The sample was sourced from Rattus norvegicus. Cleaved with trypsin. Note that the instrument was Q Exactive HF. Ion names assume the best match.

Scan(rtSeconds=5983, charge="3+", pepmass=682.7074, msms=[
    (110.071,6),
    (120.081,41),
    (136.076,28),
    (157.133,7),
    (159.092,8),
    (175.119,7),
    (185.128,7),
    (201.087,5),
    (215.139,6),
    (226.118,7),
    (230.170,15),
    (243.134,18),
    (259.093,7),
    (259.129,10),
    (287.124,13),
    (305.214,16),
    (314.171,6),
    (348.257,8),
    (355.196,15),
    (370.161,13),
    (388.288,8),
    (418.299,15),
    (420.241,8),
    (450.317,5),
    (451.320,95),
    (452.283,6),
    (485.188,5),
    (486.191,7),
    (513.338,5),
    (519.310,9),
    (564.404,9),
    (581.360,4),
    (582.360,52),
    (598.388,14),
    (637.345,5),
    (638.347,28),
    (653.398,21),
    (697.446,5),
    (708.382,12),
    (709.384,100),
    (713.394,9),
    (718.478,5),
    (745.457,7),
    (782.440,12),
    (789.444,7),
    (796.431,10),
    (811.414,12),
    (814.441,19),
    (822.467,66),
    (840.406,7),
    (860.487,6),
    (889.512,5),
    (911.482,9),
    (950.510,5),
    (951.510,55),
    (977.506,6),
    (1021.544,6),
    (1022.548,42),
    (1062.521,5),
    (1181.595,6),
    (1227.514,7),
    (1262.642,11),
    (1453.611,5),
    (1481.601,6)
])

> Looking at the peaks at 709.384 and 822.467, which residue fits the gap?
The peaks are 113.083 apart, matching leucine or isoleucine (L/I) with residue mass 113.084.

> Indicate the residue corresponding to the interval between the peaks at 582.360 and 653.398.
That is a gap of 71.038, so it matches alanine (A) (residue mass 71.037).

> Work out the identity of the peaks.
y1 (451.32), y2 (582.36), y3 (653.40), y4 (782.44), y5 (911.48), b3 (638.35), b4 (709.38), b5 (822.47), b6 (951.51), b7 (1022.55), AL-28 internal (157.13), AL internal (185.13), EA internal (201.09), LE-28 internal (215.14), LE internal (243.13), EE internal (259.09), EAL internal (314.17), imm. F (120.08), intact tag (305.21)

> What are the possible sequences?
- [TMTpro]-GFEALEALEEAMK[TMTpro], probability 99%

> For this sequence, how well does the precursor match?
The calculated m/z equals 682.7073; accordingly, the error equals +0.2 ppm.

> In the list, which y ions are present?
y1, y2, y3, y4 and y5.

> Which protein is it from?
Poly [ADP-ribose] polymerase (Parp3, A0A8I5ZLL0), residues 222 to 234.

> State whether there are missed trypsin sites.
Zero missed sites.